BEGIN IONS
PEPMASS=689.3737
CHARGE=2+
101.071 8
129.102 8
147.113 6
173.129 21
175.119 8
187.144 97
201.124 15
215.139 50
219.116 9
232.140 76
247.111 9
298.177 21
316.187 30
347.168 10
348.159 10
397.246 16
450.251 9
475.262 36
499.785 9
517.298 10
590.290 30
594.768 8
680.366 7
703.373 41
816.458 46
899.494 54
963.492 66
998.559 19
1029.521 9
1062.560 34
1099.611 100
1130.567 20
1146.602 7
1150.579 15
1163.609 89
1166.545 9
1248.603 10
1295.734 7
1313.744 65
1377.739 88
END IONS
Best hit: TITVM(+15.99)LLDKDGR, probability 0.99
PTMs: oxidation on M5 | Molecular formula: C58H104N16O20S | Error: -0.4 ppm | Intensity explained: 84% | Protein: Putative adhesin (NCAV_1344, A0A2K5AS86) | Protein positions: 603-614 | Precursor neutral mass: 1376.733 Da
Ion assignments:
  173.129 internal TV-CO
  175.119 y1
  187.144 a2
  201.124 internal TV
  215.139 b2
  219.116 internal VM(+15.99)-CO
  232.140 y2
  247.111 internal VM(+15.99)
  298.177 b3-H2O
  316.187 b3
  347.168 y3
  348.159 internal TVM(+15.99)
  397.246 b4-H2O
  475.262 y4
  590.290 y5
  680.366 parent-H2O^2+
  703.373 y6
  816.458 y7
  899.494 y8-CH4SO
  963.492 y8
  998.559 y9-CH4SO
  1062.560 y9
  1099.611 y10-CH4SO
  1146.602 b10
  1163.609 y10
  1377.739 parent

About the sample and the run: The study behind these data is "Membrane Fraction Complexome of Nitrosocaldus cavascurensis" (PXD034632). The sample originates from Candidatus Nitrosocaldus cavascurensis. Sample conditions: material: cell membrane fraction; medium: freshwater medium with 1 mM ammonium chloride and 1 mM pyruvate; setting: bioreactor batch culture at 68 °C, pH 7.0; extract: n-dodecyl-beta-D-maltoside solubilized membrane proteins, blue-native PAGE gel bands. The peptides result from digestion with trypsin. Data were collected on Q Exactive HF. Peaks come from MaxQuant's processed lists, in which most multiply charged fragments are given as 1+.